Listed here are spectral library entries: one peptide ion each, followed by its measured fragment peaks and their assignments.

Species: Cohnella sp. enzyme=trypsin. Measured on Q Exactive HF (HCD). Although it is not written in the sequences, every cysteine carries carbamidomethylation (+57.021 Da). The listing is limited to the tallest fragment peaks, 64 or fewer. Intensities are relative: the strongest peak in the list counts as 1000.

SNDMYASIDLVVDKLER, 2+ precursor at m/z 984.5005
[101.071,71]
[102.055,72] imm. E
[120.081,165]
[129.103,67]
[133.061,67]
[136.076,134] imm. Y
[147.113,98]
[175.120,249] y1
[178.054,113]
[195.114,70]
[200.104,59]
[202.083,112] b2
[210.025,105]
[215.140,60]
[230.080,70] ND internal
[272.172,198]
[303.495,119]
[303.537,157]
[317.110,1000] b3
[326.188,67]
[361.118,67] NDM internal
[372.151,72]
[410.139,58] DMY internal
[417.249,76] y3
[420.155,98] a4
[425.250,58]
[435.151,60]
[448.154,254] b4
[545.344,260] y4
[566.197,93]
[583.221,90] a5
[611.211,104] b5
[624.355,62]
[660.369,190] y5
[664.244,85] b6-H2O
[679.895,80]
[682.254,132] b6
[751.271,60] b7-H2O
[759.442,333] y6
[760.920,153] y13 2+
[826.443,127] y14 2+
[858.509,297] y7
[883.958,78] y15 2+
[884.449,100]
[917.481,140]
[946.479,130]
[947.511,69]
[967.498,104]
[971.595,279] y8
[972.585,122]
[975.494,262] prec-H2O 2+
[975.981,168] prec-NH3 2+
[976.482,228] prec-NH3 2+ 13C
[978.489,84]
[1086.614,579] y9
[1088.609,95]
[1199.702,286] y10
[1286.740,680] y11
[1288.734,75]
[1307.642,79]
[1308.625,97] b12
[1357.770,625] y12
[1520.845,242] y13
[1521.837,262] y13 13C
Confidence: 0.99

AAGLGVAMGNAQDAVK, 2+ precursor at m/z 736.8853
[101.072,292] imm. Q
[110.072,130]
[120.081,174]
[129.103,370] y1-H2O
[130.086,146] y1-NH3
[136.076,393]
[143.082,123] b2
[147.113,325] y1
[153.102,504]
[167.118,229]
[171.114,289]
[175.120,276]
[178.054,171]
[181.098,473]
[181.135,109]
[195.113,281]
[199.181,665]
[200.103,435] b3
[202.082,116]
[210.025,240]
[212.103,119]
[216.533,176]
[219.150,111]
[227.175,444]
[228.135,163] GLG internal
[247.144,115]
[269.126,110]
[285.193,350] a4
[287.135,171]
[303.530,213]
[313.189,156] b4
[342.215,117] a5
[367.234,117]
[370.205,123] b5
[398.239,117]
[424.257,111]
[441.287,289]
[469.279,140] b6
[489.278,139]
[522.752,333]
[624.312,134]
[631.335,112] y6
[715.391,183]
[718.379,289]
[719.357,115]
[727.870,267] prec-H2O 2+
[728.349,193] y7-NH3
[730.359,115]
[771.367,110]
[802.403,534] y8
[926.490,789]
[929.496,134]
[933.451,558] y9
[942.442,151]
[1004.482,1000] y10
[1012.523,142]
[1029.474,159]
[1044.500,503]
[1055.531,207]
[1103.546,189] y11
[1160.574,586] y12
[1245.578,368]
[1261.627,111]
[1274.577,490]
Confidence: 0.99

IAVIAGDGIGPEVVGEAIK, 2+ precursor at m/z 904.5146
[101.072,76]
[102.055,177] imm. E
[110.072,113]
[120.081,156]
[129.103,139] y1-H2O
[130.087,120] y1-NH3
[133.061,80]
[136.076,148]
[147.113,249] y1
[157.134,76] a2
[159.092,97]
[171.114,79] AV internal
[175.120,106]
[178.054,88]
[185.129,533] b2
[185.165,106] VI-CO internal
[210.026,93]
[212.104,73]
[213.160,103] VI internal
[239.176,174]
[246.098,105]
[256.165,66] VVG internal
[260.197,112] y2
[284.197,1000] b3
[303.495,102]
[303.539,96]
[327.242,74]
[342.131,161]
[355.235,441] AVIA internal
[369.240,125]
[369.289,119] a4
[386.203,76]
[397.282,203] b4
[414.197,99]
[468.318,98] b5
[486.235,111]
[499.286,78] y5-H2O
[517.298,266] y5
[527.285,116]
[568.190,77]
[584.299,90]
[599.317,75]
[616.371,177] y6
[697.392,213] b8
[749.362,104]
[867.472,99]
[886.449,96]
[887.436,156]
[895.934,122]
[896.423,122]
[899.428,75]
[941.535,293] y9
[980.538,100] y10-H2O
[998.554,870] y10
[1109.589,94]
[1111.616,95]
[1168.664,285] y12
[1170.632,116]
[1228.598,75]
[1283.669,107]
[1284.681,108]
[1340.706,472] y14
[1411.742,407] y15
[1525.829,93]
Confidence: 0.99